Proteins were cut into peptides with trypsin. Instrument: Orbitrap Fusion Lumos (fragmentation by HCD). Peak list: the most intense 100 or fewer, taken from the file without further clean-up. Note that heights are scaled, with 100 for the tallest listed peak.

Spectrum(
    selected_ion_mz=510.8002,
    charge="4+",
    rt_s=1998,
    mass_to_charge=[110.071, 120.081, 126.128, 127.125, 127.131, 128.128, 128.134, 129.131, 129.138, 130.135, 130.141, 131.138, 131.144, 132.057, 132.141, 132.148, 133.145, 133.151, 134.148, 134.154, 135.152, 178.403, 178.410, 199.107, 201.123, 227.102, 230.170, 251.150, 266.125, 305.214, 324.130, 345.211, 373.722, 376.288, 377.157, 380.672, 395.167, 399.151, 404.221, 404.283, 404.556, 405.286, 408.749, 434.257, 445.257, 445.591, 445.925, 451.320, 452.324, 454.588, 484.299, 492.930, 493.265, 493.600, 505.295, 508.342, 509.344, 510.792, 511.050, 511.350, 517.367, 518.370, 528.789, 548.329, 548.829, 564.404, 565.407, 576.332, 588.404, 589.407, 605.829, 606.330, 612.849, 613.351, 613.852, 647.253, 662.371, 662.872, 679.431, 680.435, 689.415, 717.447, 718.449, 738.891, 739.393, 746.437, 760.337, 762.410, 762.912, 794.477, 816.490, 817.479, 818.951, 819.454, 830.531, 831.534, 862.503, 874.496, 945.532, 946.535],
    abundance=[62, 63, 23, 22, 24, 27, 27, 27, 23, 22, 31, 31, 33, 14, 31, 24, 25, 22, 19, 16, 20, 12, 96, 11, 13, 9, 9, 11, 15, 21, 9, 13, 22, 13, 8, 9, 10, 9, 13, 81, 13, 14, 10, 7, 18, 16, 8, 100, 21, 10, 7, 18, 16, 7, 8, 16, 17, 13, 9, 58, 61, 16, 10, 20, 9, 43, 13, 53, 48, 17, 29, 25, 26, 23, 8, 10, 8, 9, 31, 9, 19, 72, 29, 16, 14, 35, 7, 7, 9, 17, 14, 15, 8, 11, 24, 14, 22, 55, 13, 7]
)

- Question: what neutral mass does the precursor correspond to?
  2039.172 Da, where the mass equals 4 times (m/z − 1.00728).

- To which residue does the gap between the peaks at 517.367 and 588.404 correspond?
  The distance between the peaks is 71.037, which fits the residue mass of alanine (A), 71.037.

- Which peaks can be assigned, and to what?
  y(1) at 451.320, y(2) at 564.404, y(3) at 679.431, y(4) at 816.490, y(4)^2 at 408.749, y(5) at 945.532, y(7)^2 at 605.829, y(7)^3 at 404.221, y(8)^2 at 662.371, y(10)^2 at 762.410, y(11)^2 at 818.951, b(1) at 404.283, b(2) at 517.367, b(3) at 588.404, b(4) at 717.447, b(5) at 830.531, b(6)^2 at 484.299, b(7)^2 at 548.329, b(8)^2 at 612.849, b(9)^3 at 454.588, b(10)^2 at 738.891, b(10)^3 at 492.930, y(6)-17^2 at 528.789, a(1) at 376.288, int(LH) at 251.150, int(HQ) at 266.125, int(HQE-18) at 377.157, int(HQE) at 395.167, imm H at 110.071, cleaved tag at 305.214, reporter ion at 126.128, reporter ion at 127.125, reporter ion at 127.131, reporter ion at 128.128, reporter ion at 128.134, reporter ion at 129.131, reporter ion at 129.138, reporter ion at 130.135, reporter ion at 130.141, reporter ion at 131.138, reporter ion at 131.144, reporter ion at 132.141, reporter ion at 132.148, reporter ion at 133.145, reporter ion at 133.151, reporter ion at 134.148, reporter ion at 134.154, reporter ion at 135.152, y(7)^3 M+1 at 404.556, b(1) M+1 at 405.286, y(1) M+1 at 452.324, b(10)^3 M+1 at 493.265, b(10)^3 M+2 at 493.600, b(2) M+1 at 518.370, b(7)^2 M+1 at 548.829, y(2) M+1 at 565.407, b(3) M+1 at 589.407, y(7)^2 M+1 at 606.330, b(8)^2 M+1 at 613.351, b(8)^2 M+2 at 613.852, y(8)^2 M+1 at 662.872, y(3) M+1 at 680.435, b(4) M+1 at 718.449, b(10)^2 M+1 at 739.393, y(10)^2 M+1 at 762.912, y(11)^2 M+1 at 819.454, b(5) M+1 at 831.534, y(5) M+1 at 946.535

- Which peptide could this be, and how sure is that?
  (tmtpro)-VLAELHQEHDLK(tmtpro)
Certainty: 0.99

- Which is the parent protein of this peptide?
  CCR4-NOT transcription complex subunit 1 (CNOT1, A5YKK6), residues 1265 to 1276.